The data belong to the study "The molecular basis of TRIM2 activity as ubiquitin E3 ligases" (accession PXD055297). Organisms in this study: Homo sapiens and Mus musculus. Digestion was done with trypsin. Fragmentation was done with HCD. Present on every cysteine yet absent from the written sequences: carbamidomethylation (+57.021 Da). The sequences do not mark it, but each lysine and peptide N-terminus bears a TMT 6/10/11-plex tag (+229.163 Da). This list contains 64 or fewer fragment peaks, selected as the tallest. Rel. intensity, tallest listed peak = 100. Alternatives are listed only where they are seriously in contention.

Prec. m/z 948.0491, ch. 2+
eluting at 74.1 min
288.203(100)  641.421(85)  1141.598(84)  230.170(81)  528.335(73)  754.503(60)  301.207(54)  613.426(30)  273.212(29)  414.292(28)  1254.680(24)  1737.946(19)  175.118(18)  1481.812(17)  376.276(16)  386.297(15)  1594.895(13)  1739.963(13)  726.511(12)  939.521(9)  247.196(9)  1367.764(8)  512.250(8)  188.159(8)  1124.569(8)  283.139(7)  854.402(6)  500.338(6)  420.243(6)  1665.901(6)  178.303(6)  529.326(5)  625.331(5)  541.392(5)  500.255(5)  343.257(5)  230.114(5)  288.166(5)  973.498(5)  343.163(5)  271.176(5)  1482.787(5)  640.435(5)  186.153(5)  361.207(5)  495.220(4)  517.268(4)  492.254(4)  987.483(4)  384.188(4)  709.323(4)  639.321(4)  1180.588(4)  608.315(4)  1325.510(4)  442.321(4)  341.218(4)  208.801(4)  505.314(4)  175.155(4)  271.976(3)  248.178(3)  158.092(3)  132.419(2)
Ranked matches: {"ALNLLPANTQINDIR": "50%", "AINLLPANTQINDIR": "50%"}
I/L variants: identical fragment masses.
Fragment assignments under the best match: 158.092 [y1-NH3+], 175.118 [y1+], 230.114 [internal-TQ], 230.170 [cleaved tag], 271.176 [y2-NH3+], 273.212 [a1+], 283.139 [internal-PAN], 288.203 [y2+], 301.207 [b1+], 341.218 [internal-LNL], 343.163 [internal-IND], 384.188 [internal-PANT], 386.297 [a2+], 414.292 [b2+], 500.338 [a3+], 512.250 [internal-PANTQ], 517.268 [y4+], 528.335 [b3+], 613.426 [a4+], 625.331 [internal-PANTQI], 641.421 [b4+], 726.511 [a5+], 754.503 [b5+], 973.498 [y8+], 1124.569 [y10-NH3+], 1141.598 [y10+], 1254.680 [y11+], 1367.764 [y12+], 1481.812 [y13+], 1594.895 [y14+]